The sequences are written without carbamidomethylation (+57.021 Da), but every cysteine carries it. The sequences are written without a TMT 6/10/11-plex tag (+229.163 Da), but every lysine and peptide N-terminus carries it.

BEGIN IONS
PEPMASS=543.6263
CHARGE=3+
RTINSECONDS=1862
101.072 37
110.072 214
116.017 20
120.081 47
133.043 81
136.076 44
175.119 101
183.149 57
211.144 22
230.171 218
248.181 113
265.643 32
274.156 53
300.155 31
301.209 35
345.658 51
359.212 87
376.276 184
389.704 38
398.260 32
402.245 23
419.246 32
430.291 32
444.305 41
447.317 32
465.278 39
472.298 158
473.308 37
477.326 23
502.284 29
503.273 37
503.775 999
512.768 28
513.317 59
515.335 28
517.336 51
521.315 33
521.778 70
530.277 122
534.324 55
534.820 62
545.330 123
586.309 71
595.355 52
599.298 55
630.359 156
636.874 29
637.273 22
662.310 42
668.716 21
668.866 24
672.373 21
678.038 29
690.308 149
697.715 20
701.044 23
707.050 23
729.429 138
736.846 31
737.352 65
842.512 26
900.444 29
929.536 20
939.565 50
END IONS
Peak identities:
y1: 175.119
y3: 402.245
y5: 630.359
y6: 729.429
y7: 842.512
y8: 939.565
b3: 530.277
b4: 690.308
b6: 900.444
a3: 502.284
a4: 662.310
Imm-Q: 101.072
Imm-C(cam): 133.043
tag ion: 230.171
Best candidate: DGQCPLVVEQVR
ID confidence: 99%
Could also be: n/a
Modified residues: only the fixed ones
Elemental formula: C66[13C]4H118N19[15N]O22S
Theoretical neutral mass: 1627.8555 Da
Precursor mass error: +1.0 ppm
Share of listed intensity explained: 26%
Bonds covered: 7 of 11
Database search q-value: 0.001
From protein: Leucine rich repeat containing 47 (Lrrc47, F1LT49)
Residues: 561-572
Organism: Rattus norvegicus

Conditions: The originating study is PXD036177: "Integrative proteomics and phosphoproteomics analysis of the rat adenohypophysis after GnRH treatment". The sample was obtained from Rattus norvegicus. Recorded for this sample: material: adenohypophysis; multiplexed conditions: negative control and GnRH (gonadorelin) treated. The sample was digested using trypsin. Peptides were fragmented with HCD and the spectra were recorded on Q Exactive HF.